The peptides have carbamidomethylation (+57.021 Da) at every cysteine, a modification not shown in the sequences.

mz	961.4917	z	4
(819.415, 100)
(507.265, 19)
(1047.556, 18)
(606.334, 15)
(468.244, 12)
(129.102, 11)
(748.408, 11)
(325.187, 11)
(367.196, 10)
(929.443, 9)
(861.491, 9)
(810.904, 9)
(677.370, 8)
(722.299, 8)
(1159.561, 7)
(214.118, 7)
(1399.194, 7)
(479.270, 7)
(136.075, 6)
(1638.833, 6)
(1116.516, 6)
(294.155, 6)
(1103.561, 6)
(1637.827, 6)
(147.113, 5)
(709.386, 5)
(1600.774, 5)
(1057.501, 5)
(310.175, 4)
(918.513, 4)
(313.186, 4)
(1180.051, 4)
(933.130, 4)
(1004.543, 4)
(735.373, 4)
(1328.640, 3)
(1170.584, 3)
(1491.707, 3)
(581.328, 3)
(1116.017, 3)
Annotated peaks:
147.113  y1 +K
310.175  y2 +Y
367.196  y3 +G
468.244  y4 +T
581.328  y5 +I
709.386  y6 +Q
1637.827  y14
819.415  y14^2
1116.017  y19^2
1180.051  y20^2 +K
214.118  b2 +[Carbamyl]-GI
313.186  b3 +V
507.265  b5 +GH
606.334  b6 +V
677.370  b7 +A
748.408  b8 +A
861.491  b9 +L
918.513  b10 +G
1047.556  b11 +E
1103.561  b21^2
129.102  y1-H2O
810.904  y14-NH3^2
479.270  a5
294.155  int(VGH)
325.187  int(PLN)
136.075  immonium Y
1116.516  y19^2 M+1
1638.833  y14 M+1
Peptide: [Carbamyl]-GIVGHVAALGEPLNIKDAYEDPRFNAEVDQITGYK 99%
Calculated monoisotopic mass: 3841.9275 Da
Error: +2.6 ppm
Bonds covered: 18 of 34
Observed mass: 3841.938 Da
Order taken from the database: G1-I2, G4-H5, P12-I15, D17-D21, P22-D29

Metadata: The origin of the sample is Homo sapiens. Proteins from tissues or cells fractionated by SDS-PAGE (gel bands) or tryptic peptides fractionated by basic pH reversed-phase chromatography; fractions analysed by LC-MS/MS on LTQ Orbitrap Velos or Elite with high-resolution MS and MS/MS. Protease: trypsin. Frag. method: HCD.